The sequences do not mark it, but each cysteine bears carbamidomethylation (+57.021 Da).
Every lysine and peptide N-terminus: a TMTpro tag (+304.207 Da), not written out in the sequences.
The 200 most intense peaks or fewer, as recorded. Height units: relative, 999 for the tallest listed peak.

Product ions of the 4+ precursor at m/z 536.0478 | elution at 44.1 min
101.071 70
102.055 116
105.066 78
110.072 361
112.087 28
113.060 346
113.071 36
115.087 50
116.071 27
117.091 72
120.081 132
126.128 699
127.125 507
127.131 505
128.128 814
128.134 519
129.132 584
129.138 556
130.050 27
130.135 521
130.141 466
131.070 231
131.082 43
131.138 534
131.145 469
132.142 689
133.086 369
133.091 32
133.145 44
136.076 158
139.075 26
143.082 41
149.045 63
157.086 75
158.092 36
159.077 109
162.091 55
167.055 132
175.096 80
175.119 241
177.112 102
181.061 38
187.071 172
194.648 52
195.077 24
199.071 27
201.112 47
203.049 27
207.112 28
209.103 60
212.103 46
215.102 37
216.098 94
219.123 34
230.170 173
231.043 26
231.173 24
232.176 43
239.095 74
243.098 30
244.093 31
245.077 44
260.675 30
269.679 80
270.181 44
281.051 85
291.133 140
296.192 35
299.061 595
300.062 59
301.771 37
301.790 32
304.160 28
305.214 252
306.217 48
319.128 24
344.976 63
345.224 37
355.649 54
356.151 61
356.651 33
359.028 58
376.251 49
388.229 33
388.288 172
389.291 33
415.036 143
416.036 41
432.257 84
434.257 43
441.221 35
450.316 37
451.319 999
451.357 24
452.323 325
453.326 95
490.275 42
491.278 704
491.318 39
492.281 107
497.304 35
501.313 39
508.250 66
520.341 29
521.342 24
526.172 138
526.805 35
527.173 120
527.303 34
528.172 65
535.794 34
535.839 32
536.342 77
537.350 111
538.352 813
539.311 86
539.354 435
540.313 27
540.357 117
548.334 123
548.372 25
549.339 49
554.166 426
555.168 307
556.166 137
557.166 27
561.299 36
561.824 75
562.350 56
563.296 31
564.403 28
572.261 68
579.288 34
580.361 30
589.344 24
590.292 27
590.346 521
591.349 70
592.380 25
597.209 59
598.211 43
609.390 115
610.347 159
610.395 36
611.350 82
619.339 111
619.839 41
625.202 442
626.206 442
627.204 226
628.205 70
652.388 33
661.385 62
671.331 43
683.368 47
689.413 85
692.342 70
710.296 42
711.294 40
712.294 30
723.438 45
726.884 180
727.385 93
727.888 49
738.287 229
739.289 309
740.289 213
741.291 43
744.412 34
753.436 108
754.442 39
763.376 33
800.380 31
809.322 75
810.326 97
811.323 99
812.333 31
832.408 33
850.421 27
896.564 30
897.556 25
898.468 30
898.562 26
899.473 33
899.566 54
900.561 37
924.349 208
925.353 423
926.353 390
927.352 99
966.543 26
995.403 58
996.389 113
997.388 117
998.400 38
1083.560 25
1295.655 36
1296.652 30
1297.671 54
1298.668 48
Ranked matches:
- ADVVSQDEKESGLR (confident, 99%)
PTMs: only the fixed ones
Formula: C78[13C]14H155N21[15N]4O32
Monoisotopic mass: 2140.1621 Da
Precursor mass error: -0.0 ppm
Cleavages seen: 12 of 13
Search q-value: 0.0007
Order taken from the database: G12-L13
Fragment matches:
* 101.071 = immonium Q
* 102.055 = immonium E
* 112.087 = immonium R-17
* 126.128 = tag reporter
* 127.125 = tag reporter
* 127.131 = tag reporter
* 128.128 = tag reporter
* 128.134 = tag reporter
* 129.132 = tag reporter
* 129.138 = tag reporter
* 130.135 = tag reporter
* 130.141 = tag reporter
* 131.138 = tag reporter
* 131.145 = tag reporter
* 132.142 = tag reporter
* 133.145 = tag reporter
* 158.092 = y1-17
* 175.119 = y1
* 305.214 = whole tag
* 306.217 = whole tag 13C
* 345.224 = y3
* 376.251 = b1
* 432.257 = y4
* 491.278 = b2
* 492.281 = b2 13C
* 497.304 = y6^2
* 561.299 = y5
* 561.824 = y7^2
* 562.350 = a3
* 590.346 = b3
* 591.349 = b3 13C
* 619.339 = y8^2
* 619.839 = y8^2 13C
* 683.368 = y9^2
* 689.413 = b4
* 726.884 = y10^2
* 727.385 = y10^2 13C
* 727.888 = y10^2 13C2

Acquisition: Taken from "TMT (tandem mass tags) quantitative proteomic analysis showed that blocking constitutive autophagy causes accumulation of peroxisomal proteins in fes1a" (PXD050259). Origin (species): Arabidopsis thaliana. Experimental condition: material: seedlings; medium: MS solid medium. The proteins were cleaved with trypsin. Instrument and fragmentation method: Q Exactive HF, HCD.